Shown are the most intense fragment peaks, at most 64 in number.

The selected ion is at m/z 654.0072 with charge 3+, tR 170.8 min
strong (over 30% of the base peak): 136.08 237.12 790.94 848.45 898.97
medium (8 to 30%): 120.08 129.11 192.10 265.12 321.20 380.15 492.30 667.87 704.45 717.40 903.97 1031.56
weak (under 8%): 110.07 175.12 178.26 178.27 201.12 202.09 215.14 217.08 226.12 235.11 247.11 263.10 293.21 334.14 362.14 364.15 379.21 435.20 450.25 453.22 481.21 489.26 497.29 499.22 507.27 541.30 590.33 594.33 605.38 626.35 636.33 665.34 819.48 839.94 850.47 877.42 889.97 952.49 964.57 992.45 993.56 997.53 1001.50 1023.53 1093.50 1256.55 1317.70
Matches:
#1 YTDFVFRPDDVLLFGR [high, 99%]
Mods: none
Monoisotopic mass: 1958.9890 Da
Precursor error: +5.5 ppm
Intensity explained: 72%
Backbone bonds with an ion: 13 of 15
Protein: tRNA (cytidine(34)-2'-O)-methyltransferase (trmL, Q2K5S6)
Location: 90-105
Precursor neutral mass: 1959.000 Da
Assigned peaks: 120.08 = imm. F, 136.08 = imm. Y, 175.12 = y1+, 217.08 = int(TD), 235.11 = int(DF-CO), 237.12 = a2+, 247.11 = b2-H2O+, 263.10 = int(DF), 265.12 = b2+, 362.14 = b3-H2O+, 364.15 = int(TDF), 379.21 = y3+, 380.15 = b3+, 492.30 = y4+, 594.33 = y10++, 605.38 = y5+, 667.87 = y11++, 704.45 = y6+, 717.40 = y12++, 790.94 = y13++, 819.48 = y7+, 839.94 = y14-NH3++, 848.45 = y14++, 889.97 = y15-H2O++, 898.97 = y15++, 1031.56 = y9+, 1317.70 = y11-NH3+

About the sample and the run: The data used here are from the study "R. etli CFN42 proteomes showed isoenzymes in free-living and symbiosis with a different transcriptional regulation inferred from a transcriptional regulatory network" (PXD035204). Source species: Rhizobium etli CFN 42. Experimental condition: strain: CFN42; material: bacteroids from root nodules; setting: symbiosis with Phaseolus vulgaris; time: 18 days post-inoculation. The sample was digested using trypsin. Instrument used: LTQ. Fragmentation used: HCD.